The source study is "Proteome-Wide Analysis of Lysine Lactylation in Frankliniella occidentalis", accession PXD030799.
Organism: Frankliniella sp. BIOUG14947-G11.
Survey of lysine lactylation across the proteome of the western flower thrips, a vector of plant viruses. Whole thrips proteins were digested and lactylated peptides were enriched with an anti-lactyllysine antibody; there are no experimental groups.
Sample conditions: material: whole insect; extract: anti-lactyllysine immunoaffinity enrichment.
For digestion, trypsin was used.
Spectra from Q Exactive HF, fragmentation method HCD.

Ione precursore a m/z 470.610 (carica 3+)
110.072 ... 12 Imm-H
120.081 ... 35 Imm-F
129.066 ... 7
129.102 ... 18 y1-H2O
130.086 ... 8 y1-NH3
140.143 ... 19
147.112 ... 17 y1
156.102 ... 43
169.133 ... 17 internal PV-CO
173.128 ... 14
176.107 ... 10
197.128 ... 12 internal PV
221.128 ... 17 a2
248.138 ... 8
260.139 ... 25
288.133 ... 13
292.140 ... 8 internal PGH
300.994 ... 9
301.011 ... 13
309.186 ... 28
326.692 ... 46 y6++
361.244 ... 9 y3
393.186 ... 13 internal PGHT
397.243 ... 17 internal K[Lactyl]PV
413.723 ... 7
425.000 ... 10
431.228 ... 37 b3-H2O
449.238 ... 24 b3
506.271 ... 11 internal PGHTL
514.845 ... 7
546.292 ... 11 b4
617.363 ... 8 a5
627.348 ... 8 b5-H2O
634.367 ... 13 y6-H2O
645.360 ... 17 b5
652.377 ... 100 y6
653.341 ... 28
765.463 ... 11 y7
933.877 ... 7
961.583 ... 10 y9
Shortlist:
* FTK[Lactyl]PVLPGHTLK, probability 70%
* something else, probability 30%
Measured neutral mass: 1408.808 Da